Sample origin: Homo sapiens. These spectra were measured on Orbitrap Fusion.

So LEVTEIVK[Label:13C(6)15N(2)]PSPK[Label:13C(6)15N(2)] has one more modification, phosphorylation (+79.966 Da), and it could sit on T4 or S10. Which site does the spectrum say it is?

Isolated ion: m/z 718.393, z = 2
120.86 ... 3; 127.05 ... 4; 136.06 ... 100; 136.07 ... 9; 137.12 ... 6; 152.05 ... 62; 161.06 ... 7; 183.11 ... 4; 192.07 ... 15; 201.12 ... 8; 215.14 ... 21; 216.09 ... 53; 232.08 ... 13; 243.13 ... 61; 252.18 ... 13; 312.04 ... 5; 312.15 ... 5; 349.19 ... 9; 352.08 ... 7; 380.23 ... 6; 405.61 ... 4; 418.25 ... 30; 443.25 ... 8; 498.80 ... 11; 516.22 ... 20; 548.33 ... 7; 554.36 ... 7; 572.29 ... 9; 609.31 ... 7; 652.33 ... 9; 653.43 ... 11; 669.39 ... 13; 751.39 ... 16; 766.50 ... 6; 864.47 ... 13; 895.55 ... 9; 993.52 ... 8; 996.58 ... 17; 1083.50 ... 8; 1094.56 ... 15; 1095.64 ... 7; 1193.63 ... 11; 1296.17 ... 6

The modification must be on S10, not on T4, to fit y4 at 516.22, y6 at 751.39 and y7 at 864.47. The peptide is LEVTEIVK[Label:13C(6)15N(2)]PS[Phospho]PK[Label:13C(6)15N(2)], with the modification on S10.

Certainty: secure
Matched peaks:
* 137.12 = y1-H2O
* 183.11 = VT-H2O internal
* 201.12 = VT internal
* 215.14 = a2
* 243.13 = b2
* 252.18 = y2
* 418.25 = y4-H3PO4
* 443.25 = b4
* 498.80 = y9-H3PO4++
* 516.22 = y4
* 548.33 = y10-H3PO4++
* 554.36 = y5-H3PO4
* 572.29 = b5
* 652.33 = y5
* 653.43 = y6-H3PO4
* 669.39 = prec-H3PO4++
* 751.39 = y6
* 766.50 = y7-H3PO4
* 864.47 = y7
* 895.55 = y8-H3PO4
* 993.52 = y8
* 996.58 = y9-H3PO4
* 1094.56 = y9
* 1095.64 = y10-H3PO4
* 1193.63 = y10